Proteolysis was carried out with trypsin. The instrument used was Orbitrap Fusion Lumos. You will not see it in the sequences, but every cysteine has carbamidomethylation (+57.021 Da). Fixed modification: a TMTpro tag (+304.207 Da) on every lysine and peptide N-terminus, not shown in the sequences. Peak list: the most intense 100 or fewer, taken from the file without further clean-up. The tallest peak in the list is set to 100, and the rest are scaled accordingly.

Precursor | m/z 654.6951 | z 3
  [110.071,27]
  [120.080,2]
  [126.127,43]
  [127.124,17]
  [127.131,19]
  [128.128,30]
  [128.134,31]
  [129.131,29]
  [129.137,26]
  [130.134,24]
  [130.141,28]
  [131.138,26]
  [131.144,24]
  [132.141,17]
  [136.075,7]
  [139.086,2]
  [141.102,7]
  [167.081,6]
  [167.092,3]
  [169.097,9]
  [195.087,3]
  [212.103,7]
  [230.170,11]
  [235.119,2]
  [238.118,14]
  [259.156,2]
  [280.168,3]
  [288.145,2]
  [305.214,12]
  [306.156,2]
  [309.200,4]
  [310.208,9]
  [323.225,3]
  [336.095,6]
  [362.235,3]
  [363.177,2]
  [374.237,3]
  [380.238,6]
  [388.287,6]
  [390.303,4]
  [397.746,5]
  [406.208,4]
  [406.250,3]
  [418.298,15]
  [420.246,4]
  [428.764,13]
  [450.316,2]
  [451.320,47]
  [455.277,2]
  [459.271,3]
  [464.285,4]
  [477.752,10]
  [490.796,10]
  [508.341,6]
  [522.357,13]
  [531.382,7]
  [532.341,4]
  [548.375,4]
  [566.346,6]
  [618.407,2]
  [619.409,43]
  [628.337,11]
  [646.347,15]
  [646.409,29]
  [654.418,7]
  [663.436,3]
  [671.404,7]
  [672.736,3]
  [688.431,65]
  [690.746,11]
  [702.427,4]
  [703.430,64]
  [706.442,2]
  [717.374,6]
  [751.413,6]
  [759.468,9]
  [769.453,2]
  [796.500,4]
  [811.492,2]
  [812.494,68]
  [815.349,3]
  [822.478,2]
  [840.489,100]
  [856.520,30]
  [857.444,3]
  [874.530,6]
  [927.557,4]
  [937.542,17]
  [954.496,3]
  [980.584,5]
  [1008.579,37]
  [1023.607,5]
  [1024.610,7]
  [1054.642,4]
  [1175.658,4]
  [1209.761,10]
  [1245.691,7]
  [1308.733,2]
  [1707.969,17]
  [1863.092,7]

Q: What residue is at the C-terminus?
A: K, lysine.

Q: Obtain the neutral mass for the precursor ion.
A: 1961.063 Da, obtained as 3 × (m/z − 1.00728).

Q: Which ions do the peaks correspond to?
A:
m/z 451.320: y1 +K
m/z 522.357: y2 +A
m/z 619.409: y3 +P
m/z 310.208: y3^2
m/z 857.444: y5 +AS[Phospho]
m/z 954.496: y6 +P
m/z 477.752: y6^2
m/z 418.298: b1 +L
m/z 531.382: b2 +L
m/z 646.409: b3 +D
m/z 703.430: b4 +G
m/z 840.489: b5 +H
m/z 937.542: b6 +P
m/z 1008.579: b7 +A
m/z 688.431: y4-H3PO4
m/z 759.468: y5-H3PO4
m/z 380.238: y5-H3PO4^2
m/z 856.520: y6-H3PO4
m/z 428.764: y6-H3PO4^2
m/z 927.557: y7-H3PO4
m/z 464.285: y7-H3PO4^2
m/z 1024.610: y8-H3PO4
m/z 822.478: b5-H2O
m/z 1245.691: b10-H3PO4
m/z 390.303: a1
m/z 812.494: a5
m/z 980.584: a7
m/z 141.102: int(PA-CO)
m/z 167.092: int(GH-CO)
m/z 169.097: int(PA)
m/z 195.087: int(GH)
m/z 235.119: int(HP)
m/z 306.156: int(HPA)
m/z 336.095: int(PAS[Phospho])
m/z 363.177: int(GHPA)
m/z 110.071: imm. H
m/z 305.214: intact tag
m/z 126.127: reporter
m/z 127.124: reporter
m/z 127.131: reporter
m/z 128.128: reporter
m/z 128.134: reporter
m/z 129.131: reporter
m/z 129.137: reporter
m/z 130.134: reporter
m/z 130.141: reporter
m/z 131.138: reporter
m/z 131.144: reporter
m/z 132.141: reporter

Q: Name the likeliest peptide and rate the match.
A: LLDGHPAPAS[Phospho]PAK
Probability: 0.99

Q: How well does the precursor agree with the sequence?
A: Calculated m/z 654.6950 implies an error of +0.1 ppm.

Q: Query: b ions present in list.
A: b1, b2, b3, b4, b5, b6 and b7.

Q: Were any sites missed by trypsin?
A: There are none.

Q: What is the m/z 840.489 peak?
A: At m/z 840.489 the ion is b5, which denotes the first 5 residues (LLDGH), charge 1+.